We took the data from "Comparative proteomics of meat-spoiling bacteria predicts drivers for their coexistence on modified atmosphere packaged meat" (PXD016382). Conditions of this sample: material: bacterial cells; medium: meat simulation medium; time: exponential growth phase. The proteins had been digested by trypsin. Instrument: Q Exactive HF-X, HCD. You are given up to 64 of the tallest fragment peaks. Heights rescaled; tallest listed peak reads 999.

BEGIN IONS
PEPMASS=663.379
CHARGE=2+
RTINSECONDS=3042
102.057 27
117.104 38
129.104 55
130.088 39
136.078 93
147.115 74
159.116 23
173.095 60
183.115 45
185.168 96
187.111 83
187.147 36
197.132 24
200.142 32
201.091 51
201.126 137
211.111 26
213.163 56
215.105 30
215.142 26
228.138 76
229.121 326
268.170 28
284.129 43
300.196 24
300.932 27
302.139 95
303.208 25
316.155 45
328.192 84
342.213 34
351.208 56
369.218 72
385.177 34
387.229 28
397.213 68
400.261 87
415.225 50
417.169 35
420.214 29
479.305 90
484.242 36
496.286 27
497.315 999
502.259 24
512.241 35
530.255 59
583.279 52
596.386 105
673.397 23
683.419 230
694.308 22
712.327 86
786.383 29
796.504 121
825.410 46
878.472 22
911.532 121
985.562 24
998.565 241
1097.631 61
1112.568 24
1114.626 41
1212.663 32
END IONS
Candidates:
* LDVSDLSVPPGVK [99%]
Modified residues: none; Intensity explained: 72%; Protein's organism: Brochothrix thermosphacta; Precursor neutral mass: 1324.743 Da; Stretches of unproven order: G11-V12
Explained peaks: 129.104 is y1-18, 130.088 is y1-17, 147.115 is y1, 159.116 is int. VS-28, 187.111 is int. VS, 197.132 is int. VP, 201.126 is a2, 211.111 is b2-18, 215.105 is int. DV, 229.121 is b2, 284.129 is int. DVS-18, 300.196 is a3, 302.139 is int. DVS, 303.208 is y3, 316.155 is int. SDL, 328.192 is b3, 342.213 is y7^2, 351.208 is int. VPPG, 387.229 is a4, 397.213 is b4-18, 400.261 is y4, 415.225 is b4, 417.169 is int. DVSD, 497.315 is y5, 502.259 is a5, 512.241 is b5-18, 530.255 is b5, 596.386 is y6, 683.419 is y7, 796.504 is y8, 911.532 is y9, 998.565 is y10, 1097.631 is y11, 1212.663 is y12